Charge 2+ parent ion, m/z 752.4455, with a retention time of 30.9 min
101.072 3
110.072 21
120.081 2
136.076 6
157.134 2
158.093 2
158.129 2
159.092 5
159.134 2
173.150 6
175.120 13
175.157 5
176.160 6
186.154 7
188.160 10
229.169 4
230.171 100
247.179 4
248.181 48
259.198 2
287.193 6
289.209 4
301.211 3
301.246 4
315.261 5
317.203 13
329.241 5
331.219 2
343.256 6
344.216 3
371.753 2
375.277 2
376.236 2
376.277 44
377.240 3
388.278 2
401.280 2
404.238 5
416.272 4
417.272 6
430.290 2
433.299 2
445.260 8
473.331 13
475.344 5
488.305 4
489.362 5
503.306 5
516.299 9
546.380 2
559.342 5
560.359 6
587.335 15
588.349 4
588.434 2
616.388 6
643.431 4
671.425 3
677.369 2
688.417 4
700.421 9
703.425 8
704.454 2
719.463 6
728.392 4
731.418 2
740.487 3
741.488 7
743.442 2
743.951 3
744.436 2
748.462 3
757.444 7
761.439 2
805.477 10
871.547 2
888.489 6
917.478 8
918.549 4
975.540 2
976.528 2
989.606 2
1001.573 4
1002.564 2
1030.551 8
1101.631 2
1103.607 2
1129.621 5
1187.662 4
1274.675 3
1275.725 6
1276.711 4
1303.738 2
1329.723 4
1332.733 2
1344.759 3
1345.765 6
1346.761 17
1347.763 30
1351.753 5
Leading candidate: (+229.16)-SSVLSTGNQLLR
Posterior probability: 0.90
Modifications: a TMT 6/10/11-plex tag on the N-terminus | Calculated monoisotopic mass: 1502.8619 Da | Precursor error: +9.6 ppm | Matched intensity: 28% | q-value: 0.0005 | From protein: Nesprin-1 (SYNE1, Q8NF91) | Taxon: Homo sapiens
Peak labels:
y1 175.120
y3 401.280
y6 700.421
y8 888.489
y9 1001.573
y11 1187.662
b1 317.203
b2 404.238
b3 503.306
b4 616.388
b5 703.425
b8 975.540
b9 1103.607
y1-NH3 158.093
a1 289.209
a2 376.236
parent-H2O(2+) 743.442
immonium Q 101.072
whole tag 230.171

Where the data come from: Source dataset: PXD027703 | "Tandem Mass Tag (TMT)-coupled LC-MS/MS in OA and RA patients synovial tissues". The specimen is from Homo sapiens. Sample conditions: run type: fraction series; material: synovial tissue; mixed groups: rheumatoid arthritis pools and osteoarthritis pools; extract: high pH reversed-phase peptide fraction. Protease used: trypsin. Run on Q Exactive, fragmented with HCD.